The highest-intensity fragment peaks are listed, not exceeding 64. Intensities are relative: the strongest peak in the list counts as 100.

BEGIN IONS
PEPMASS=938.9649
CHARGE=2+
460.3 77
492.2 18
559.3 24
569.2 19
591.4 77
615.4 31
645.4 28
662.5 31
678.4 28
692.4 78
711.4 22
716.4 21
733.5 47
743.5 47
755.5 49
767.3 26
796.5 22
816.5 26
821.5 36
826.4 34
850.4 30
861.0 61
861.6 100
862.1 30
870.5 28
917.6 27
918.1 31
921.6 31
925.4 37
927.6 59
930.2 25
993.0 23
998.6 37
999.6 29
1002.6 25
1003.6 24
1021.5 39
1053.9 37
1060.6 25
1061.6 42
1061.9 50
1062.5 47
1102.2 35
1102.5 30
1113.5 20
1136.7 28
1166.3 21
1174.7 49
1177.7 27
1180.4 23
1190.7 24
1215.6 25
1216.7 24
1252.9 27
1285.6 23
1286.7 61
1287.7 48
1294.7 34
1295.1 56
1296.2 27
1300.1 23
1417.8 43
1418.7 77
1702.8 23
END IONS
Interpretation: [+43.0058]-LGDVMQESIQAAMSVVR, probability 0.85
PTMs: carbamylation on the N-terminus
Calculated monoisotopic mass: 1875.9183 Da
Matched intensity: 34%
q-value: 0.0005
Protein: Lon protease (lon, A0A1E7YVH2)
Protein positions: 640-656
Organism: Acidithiobacillus caldus
Precursor neutral mass: 1875.915 Da
Order not shown by the fragments: G2-M5, S8-I9, S14-R17
Fragment assignments:
- y4+, 460.3
- b5+, 559.3
- y5+, 591.4
- y6-NH3+, 645.4
- y6+, 662.5
- y7-NH3+ or y13-H2O++, 716.4
- y7+, 733.5
- b7+, 816.5
- y16++, 861.0
- y8+, 861.6
- precursor-H2O++, 930.2
- b9-H2O+, 998.6
- y10+, 1061.6
- y11+, 1190.7
- b11+, 1215.6
- b12+, 1286.7
- b12+ 13C, 1287.7
- b13+, 1417.8

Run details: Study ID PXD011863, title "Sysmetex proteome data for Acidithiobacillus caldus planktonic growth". Source species: Acidithiobacillus caldus. Experimental condition: material: planktonic cells. The peptides result from digestion with trypsin. Instrument used: LTQ Orbitrap Elite. The fragment scans are low resolution (about ±0.5 m/z).